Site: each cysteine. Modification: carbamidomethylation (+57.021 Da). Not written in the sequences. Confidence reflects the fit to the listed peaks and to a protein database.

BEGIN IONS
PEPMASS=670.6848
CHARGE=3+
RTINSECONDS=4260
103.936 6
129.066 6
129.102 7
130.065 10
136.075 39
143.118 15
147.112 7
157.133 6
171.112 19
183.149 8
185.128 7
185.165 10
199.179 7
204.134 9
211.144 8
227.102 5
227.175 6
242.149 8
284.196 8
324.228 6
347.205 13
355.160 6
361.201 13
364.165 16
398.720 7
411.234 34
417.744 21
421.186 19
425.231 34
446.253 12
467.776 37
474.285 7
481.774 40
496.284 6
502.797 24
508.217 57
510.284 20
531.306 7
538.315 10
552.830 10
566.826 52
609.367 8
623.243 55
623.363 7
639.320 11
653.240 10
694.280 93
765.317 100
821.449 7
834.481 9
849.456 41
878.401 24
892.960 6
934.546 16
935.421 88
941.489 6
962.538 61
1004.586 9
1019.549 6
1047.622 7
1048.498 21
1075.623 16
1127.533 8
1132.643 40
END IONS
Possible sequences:
1. AGPEQRPIIIGLAADSGCGK [99%]
Modified residues: only the fixed ones
Monoisotopic mass: 2009.0364 Da
Precursor error: -1.9 ppm
Measured neutral mass: 2009.033 Da
Residues whose order the peaks leave open: A1-G2, Q5-R6, P7-I8
Fragment ions:
129.07	b2
129.10	y1-H2O
143.12	IG-CO internal
147.11	y1
157.13	LA-CO internal
171.11	IG internal
183.15	PI-CO internal
185.13	LA internal
199.18	II-CO internal
204.13	y2
211.14	PI internal
227.10	PE internal
227.18	II internal
242.15	GLA internal
284.20	IIG internal
324.23	PII internal
355.16	b4
364.17	y3
421.19	y4
425.23	b8++
481.77	b9++
508.22	y5
538.32	b10++
566.83	b11++
623.24	y6
623.36	b12++
639.32	b6
694.28	y7
765.32	y8
849.46	b8
878.40	y9
892.96	y17++
934.55	a9
935.42	y10
941.49	y18++
962.54	b9
1047.62	a10
1048.50	y11
1075.62	b10
1132.64	b11

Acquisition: The sample originates from Marchantia polymorpha. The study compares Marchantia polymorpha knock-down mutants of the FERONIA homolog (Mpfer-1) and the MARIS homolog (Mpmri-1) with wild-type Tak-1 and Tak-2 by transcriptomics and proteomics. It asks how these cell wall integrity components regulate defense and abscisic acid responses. Conditions of this sample: run type: fraction series; material: thallus with rhizoids; pooled conditions: Tak-1, Tak-2, Mpfer-1, Mpmri-1; extract: strong cation exchange fractionation; fraction: SCX fraction 8. The sample was digested using trypsin. Setup: Q Exactive Plus, HCD.